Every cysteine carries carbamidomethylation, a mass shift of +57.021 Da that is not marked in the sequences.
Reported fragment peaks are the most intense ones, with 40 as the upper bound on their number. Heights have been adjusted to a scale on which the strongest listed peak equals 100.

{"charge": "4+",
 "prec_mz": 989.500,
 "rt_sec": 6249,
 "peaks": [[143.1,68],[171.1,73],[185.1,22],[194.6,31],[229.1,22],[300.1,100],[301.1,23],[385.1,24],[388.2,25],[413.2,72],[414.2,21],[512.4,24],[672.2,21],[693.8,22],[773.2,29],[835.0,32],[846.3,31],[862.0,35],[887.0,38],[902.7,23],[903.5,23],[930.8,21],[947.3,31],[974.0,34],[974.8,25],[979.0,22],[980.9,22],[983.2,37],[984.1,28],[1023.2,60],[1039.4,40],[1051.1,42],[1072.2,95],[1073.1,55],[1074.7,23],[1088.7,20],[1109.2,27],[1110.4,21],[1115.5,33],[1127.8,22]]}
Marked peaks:
- y3, 388.2
- y3²⁺, 194.6
- y17²⁺, 983.2
- y18²⁺, 1039.4
- y27³⁺, 1023.2
- y28³⁺, 1072.2
- b2, 171.1
- b3, 300.1
- b4, 413.2
- b5, 512.4
- a2, 143.1
- a4, 385.1
- y26³⁺ or y17-H2O²⁺, 974.0
- b4 M+1, 414.2
Candidate: AVEIVTEFM(ox)EDDKIVAAICHGPWLLAEADVIDGRR
Certainty: probable, 90%
Other contenders: -
PTMs: oxidation on M9
Explained intensity: 50%
Bonds covered: 9 of 34
Order not shown by the fragments: A1-V2, T6-E7, M9-A17, C19-D32, G33-R35

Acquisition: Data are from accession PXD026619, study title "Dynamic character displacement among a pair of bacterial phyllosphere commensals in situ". Species in the dataset: Rhizobium sp. Leaf68 and Sphingomonas sp. Leaf257. The peptides result from digestion with trypsin. Spectra were acquired by HCD fragmentation; the instrument was Orbitrap Fusion. Fragments were measured at unit resolution, so match them within 0.5 m/z.